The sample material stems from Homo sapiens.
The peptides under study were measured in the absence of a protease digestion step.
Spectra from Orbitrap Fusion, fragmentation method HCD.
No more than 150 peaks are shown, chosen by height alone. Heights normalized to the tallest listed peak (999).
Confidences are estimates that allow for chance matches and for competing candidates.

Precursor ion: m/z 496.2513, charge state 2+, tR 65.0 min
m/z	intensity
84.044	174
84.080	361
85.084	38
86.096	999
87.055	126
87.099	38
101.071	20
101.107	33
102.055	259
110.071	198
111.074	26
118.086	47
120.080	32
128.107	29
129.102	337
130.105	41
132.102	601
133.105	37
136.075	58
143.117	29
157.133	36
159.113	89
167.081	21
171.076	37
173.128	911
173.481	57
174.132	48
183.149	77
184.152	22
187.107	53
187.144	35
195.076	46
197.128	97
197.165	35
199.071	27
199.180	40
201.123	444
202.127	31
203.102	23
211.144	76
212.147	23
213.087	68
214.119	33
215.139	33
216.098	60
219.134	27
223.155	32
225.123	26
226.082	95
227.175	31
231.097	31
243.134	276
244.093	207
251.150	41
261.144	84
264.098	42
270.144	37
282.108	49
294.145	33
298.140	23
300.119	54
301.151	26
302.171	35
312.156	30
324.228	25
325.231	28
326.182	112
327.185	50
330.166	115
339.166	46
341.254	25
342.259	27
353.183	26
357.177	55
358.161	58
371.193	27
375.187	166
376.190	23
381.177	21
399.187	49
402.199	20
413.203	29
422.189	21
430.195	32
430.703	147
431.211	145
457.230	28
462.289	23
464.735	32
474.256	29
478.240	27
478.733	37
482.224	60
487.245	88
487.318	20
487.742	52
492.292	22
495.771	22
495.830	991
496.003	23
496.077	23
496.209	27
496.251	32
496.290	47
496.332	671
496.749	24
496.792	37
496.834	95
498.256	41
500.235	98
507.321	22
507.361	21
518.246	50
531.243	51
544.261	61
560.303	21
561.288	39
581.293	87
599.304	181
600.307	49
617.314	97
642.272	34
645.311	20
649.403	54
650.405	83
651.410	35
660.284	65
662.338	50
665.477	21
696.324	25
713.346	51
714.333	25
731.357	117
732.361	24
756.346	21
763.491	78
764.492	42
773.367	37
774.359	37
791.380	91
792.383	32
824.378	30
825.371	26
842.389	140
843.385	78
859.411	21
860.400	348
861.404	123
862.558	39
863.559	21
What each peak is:
132.102,y1 +L
261.144,y2 +E
375.187,y3 +N
474.256,y4 +V
561.288,y5 +S
662.338,y6 +T
791.380,y7 +E
201.123,b2 +SL
330.166,b3 +E
431.211,b4 +T
518.246,b5 +S
617.314,b6 +V
731.357,b7 +N
860.400,b8 +E
243.134,y2-H2O
357.177,y3-H2O
358.161,y3-NH3
457.230,y4-NH3
544.261,y5-NH3
645.311,y6-NH3
773.367,y7-H2O
774.359,y7-NH3
312.156,b3-H2O
413.203,b4-H2O
500.235,b5-H2O
599.304,b6-H2O
713.346,b7-H2O
714.333,b7-NH3
842.389,b8-H2O
173.128,a2
302.171,a3
487.245,prec-H2O^2+
496.251,prec^2+
159.113,int(SV-CO)
187.107,int(SV)
203.102,int(ET-CO)
213.087,int(ET-H2O)
214.119,int(VN)
216.098,int(NE-CO)
226.082,int(NE-H2O)
231.097,int(ET)
244.093,int(NE)
301.151,int(SVN)
402.199,int(TSVN)
430.195,int(SVNE)
84.044,imm E-H2O
86.096,imm L/I
87.055,imm N
102.055,imm E
87.099,imm L/I isotope
133.105,y1 isotope
174.132,a2 isotope
202.127,b2 isotope
376.190,y3 isotope
496.749,prec^2+ isotope
600.307,b6-H2O isotope
732.361,b7 isotope
792.383,y7 isotope
843.385,b8-H2O isotope
861.404,b8 isotope
Candidate: SLETSVNEL (99%)
Formula: C41H70N10O18
Precursor mass error: +1.1 ppm
Explained intensity: 55%
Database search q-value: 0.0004
Protein: Early endosome antigen 1 (EEA1, Q15075)
Measured neutral mass: 990.488 Da